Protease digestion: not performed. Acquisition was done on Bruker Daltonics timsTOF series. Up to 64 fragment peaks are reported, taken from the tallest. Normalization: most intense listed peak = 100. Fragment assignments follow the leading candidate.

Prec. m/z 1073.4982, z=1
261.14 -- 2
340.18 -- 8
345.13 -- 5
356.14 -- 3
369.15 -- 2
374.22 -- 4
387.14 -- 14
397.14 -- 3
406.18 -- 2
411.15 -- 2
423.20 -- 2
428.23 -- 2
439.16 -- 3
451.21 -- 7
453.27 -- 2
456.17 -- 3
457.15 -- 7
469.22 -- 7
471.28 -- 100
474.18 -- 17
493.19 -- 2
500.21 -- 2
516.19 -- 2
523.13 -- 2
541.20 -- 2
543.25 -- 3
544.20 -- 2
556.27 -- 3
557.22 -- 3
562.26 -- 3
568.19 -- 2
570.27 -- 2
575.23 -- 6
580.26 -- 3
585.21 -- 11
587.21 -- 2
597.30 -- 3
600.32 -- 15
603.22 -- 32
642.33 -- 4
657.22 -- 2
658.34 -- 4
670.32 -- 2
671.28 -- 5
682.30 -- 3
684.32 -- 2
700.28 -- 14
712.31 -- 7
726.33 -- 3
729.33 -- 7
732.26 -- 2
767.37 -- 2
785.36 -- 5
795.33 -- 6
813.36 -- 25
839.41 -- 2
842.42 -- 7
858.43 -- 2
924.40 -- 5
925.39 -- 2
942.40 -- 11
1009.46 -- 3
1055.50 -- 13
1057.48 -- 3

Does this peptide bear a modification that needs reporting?
Negative.

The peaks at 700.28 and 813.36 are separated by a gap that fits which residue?
The difference is 113.08, which corresponds to leucine or isoleucine (L/I), residue mass 113.08.

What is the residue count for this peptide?
9 amino acid residues.

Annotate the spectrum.
y2 +EL (261.14), y3 +I (374.22), y4 +P (471.28), y5 +E (600.32), b3 +SEQ (345.13), b4 +E (474.18), b5 +E (603.22), b6 +P (700.28), b7 +I (813.36), b8 +E (942.40), y4-H2O (453.27), y7-H2O (839.41), b4-H2O (456.17), b4-NH3 (457.15), b5-H2O (585.21), b7-H2O (795.33), b8-H2O (924.40), b8-NH3 (925.39), a5 (575.23), a7 (785.36), precursor-H2O (1055.50), internal EPI (340.18), internal EEP (356.14), internal EQE (387.14), internal EEPI (469.22), internal EQEE (516.19)

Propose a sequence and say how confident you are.
SEQEEPIEL
Certainty: secure

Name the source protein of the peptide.
Spatacsin (SPG11, Q96JI7), residues 419 to 427.

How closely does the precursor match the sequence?
Error -1.4 ppm vs. calculated m/z 1073.4997.

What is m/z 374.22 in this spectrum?
Peak m/z 374.22 -> y3: the last 3 residues (IEL), charge 1+.

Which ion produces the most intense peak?
The signal at m/z 471.28 is annotated y4: the last 4 residues (PIEL), charge 1+.